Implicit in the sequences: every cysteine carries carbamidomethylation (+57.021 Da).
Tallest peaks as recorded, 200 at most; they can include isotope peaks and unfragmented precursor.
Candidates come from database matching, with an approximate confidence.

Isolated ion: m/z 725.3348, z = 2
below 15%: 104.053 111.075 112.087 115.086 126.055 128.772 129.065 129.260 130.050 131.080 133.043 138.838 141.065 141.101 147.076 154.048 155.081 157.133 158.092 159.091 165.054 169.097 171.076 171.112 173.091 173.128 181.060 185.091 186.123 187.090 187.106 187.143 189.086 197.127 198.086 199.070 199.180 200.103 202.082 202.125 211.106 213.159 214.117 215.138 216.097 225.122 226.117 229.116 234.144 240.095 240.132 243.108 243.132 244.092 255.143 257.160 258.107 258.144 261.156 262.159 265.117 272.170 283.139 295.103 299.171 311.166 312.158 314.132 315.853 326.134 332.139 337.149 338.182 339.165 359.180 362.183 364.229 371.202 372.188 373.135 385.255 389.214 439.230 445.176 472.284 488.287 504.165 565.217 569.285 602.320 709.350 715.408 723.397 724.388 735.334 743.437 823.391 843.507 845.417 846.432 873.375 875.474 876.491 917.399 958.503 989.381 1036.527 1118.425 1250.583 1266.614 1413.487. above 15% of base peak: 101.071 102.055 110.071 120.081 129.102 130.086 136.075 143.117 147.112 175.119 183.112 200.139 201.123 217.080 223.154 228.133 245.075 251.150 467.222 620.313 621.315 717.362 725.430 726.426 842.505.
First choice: KCPEWM[Oxidation]NVQNK
Confidence: 90%
Modifications: oxidation on M6
Formula: C61H96N18O19S2
Cleavages seen: 5 of 10
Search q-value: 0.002
From protein: Bifunctional 3'-5' exonuclease/ATP-dependent helicase WRN (WRN, Q14191)
Position in protein: 14-24
Organism: Homo sapiens
Observed mass: 1448.655 Da
Order taken from the database: K1-M6
Matched peaks:
101.071: Imm-Q
102.055: Imm-E
104.053: Imm-M
129.102: y(1)-H2O
130.086: y(1)-NH3
133.043: Imm-C(cam)
147.112: y(1)
159.091: Imm-W
261.156: y(2)
262.159: y(2) isotope
371.202: y(3)-H2O
372.188: y(3)-NH3
389.214: y(3)
488.287: y(4)
602.320: y(5)

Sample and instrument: The sample originates from Homo sapiens. Experimental condition: material: brain-derived extracellular vesicles (prefrontal cortex, post-mortem); clinical group: Alzheimer's disease; extract: enriched-large extracellular vesicles; brain dissociation enzyme: collagenase. Digestion of the proteins employed trypsin. Recorded with HCD fragmentation (instrument: Q Exactive).